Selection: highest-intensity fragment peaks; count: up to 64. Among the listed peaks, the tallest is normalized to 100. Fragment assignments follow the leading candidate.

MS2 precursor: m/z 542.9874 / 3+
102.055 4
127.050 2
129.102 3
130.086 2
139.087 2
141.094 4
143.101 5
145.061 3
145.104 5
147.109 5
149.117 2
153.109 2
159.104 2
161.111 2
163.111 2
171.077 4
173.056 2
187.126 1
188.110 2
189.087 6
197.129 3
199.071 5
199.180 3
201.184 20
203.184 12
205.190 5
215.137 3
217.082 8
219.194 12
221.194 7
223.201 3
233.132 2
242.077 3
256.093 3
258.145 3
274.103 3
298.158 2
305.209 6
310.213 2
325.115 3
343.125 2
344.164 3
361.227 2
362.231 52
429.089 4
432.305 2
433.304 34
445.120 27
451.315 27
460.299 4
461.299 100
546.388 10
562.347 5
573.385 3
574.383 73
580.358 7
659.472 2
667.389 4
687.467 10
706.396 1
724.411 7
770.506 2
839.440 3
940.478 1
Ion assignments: 451.315 [y(1)+] | 580.358 [y(2)+] | 667.389 [y(3)+] | 724.411 [y(4)+] | 839.440 [y(5)+] | 940.478 [y(6)+] | 362.231 [b(1)+] | 461.299 [b(2)+] | 574.383 [b(3)+] | 687.467 [b(4)+] | 562.347 [y(2)-H2O+] | 706.396 [y(4)-H2O+] | 770.506 [b(5)-H2O+] | 433.304 [a(2)+] | 546.388 [a(3)+] | 659.472 [a(4)+] | 127.050 [internal GS-H2O] | 145.061 [internal GS] | 173.056 [internal DG] | 189.087 [internal TD-CO] | 197.129 [internal LT-H2O] | 199.071 [internal TD-H2O] | 215.137 [internal LT] | 217.082 [internal TD] | 256.093 [internal TDG-H2O] | 274.103 [internal TDG] | 102.055 [imm(E)] | 305.209 [intact tag]
Peptide: [iTRAQ8plex]-GVLLTDGSEK[iTRAQ8plex] [firm, 99%]
Formula: C57[13C]14H123N17[15N]2O23; Theoretical neutral mass: 1625.9450 Da; Intensity explained: 70%; Bond coverage: 9 of 9; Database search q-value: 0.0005; Neutral mass: 1625.940 Da; Stretches of unproven order: none

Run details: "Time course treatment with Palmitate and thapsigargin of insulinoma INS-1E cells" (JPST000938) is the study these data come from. The sample was obtained from Rattus rattus. Recorded for this sample: material: INS-1E insulinoma cells; strain: INS-1E. Proteolysis was carried out with trypsin. Instrument = LTQ Orbitrap Velos; fragmentation = HCD.